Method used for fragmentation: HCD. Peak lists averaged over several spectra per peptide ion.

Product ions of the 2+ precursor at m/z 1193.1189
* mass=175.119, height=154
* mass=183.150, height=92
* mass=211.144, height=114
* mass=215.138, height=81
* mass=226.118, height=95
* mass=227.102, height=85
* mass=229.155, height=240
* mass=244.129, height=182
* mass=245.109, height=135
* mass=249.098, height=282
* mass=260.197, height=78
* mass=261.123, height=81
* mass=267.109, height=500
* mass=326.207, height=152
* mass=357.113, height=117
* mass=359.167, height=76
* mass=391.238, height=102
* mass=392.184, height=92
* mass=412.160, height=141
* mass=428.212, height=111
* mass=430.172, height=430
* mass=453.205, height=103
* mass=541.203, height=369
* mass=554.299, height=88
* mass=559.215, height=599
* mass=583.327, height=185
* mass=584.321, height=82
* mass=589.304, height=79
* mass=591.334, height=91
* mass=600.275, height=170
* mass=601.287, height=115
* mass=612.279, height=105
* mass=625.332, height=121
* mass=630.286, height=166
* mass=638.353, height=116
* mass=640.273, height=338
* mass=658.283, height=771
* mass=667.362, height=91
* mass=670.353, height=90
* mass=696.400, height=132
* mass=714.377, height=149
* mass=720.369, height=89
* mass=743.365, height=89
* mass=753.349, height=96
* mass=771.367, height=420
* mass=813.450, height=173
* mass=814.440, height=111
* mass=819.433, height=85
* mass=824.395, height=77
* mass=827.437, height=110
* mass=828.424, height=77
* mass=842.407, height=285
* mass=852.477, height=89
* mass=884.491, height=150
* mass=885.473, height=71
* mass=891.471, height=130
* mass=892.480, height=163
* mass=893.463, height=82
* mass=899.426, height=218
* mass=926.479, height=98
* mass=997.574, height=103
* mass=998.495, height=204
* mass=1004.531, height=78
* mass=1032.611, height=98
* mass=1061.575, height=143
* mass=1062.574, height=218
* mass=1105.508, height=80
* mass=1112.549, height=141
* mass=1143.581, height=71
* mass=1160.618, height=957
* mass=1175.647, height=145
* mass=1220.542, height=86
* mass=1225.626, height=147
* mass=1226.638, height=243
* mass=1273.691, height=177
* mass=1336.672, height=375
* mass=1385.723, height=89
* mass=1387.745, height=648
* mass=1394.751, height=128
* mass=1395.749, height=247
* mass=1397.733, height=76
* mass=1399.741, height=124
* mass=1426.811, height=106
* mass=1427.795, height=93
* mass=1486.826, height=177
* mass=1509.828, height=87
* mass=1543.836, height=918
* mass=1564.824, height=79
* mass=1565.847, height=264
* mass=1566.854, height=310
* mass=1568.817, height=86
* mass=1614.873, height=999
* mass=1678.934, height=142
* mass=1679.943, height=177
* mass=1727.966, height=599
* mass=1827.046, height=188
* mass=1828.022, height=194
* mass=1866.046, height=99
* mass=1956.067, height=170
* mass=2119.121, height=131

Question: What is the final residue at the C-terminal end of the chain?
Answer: The residue is arginine (R).

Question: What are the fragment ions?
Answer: 1614.873 = y(15); 1160.618 = y(10); 1543.836 = y(14); 658.283 = b(5); 1387.745 = y(12); 559.215 = b(4); 1727.966 = y(16); 267.109 = b(2); 430.172 = b(3); 771.367 = b(6); 541.203 = b(4)-H2O; 640.273 = b(5)-H2O; 842.407 = b(7); 249.098 = b(2)-H2O; 899.426 = b(8); 998.495 = b(9); 1486.826 = y(13); 1273.691 = y(11); 1956.067 = y(18); 630.286 = a(5); 175.119 = y(1); 1225.626 = b(11); 1112.549 = b(10); 412.160 = b(3)-H2O; 2119.121 = y(19); 211.144 = internal IP; 753.349 = b(6)-H2O; 392.184 = internal YEV; 183.150 = internal IP-CO; 591.334 = y(5); 743.365 = a(6); 720.369 = y(6); 819.433 = y(7); 215.138 = internal TL; 824.395 = b(7)-H2O; 1143.581 = y(10)-NH3

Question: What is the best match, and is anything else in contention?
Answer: EHYEVIAGVNIPMLVETLMAR
Estimated probability: 0.99

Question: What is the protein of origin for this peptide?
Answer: PTS system mannose-specific EIIAB component (manX, P69797), residues 85 to 105.

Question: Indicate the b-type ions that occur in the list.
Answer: b2, b3, b4, b5, b6, b7, b8, b9, b10 and b11.

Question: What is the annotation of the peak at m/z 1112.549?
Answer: The peak at m/z 1112.549 belongs to b(10), i.e. the first 10 residues (EHYEVIAGVN), charge 1+.

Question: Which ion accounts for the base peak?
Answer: The peak at m/z 1614.873 is y(15): the last 15 residues (AGVNIPMLVETLMAR), charge 1+.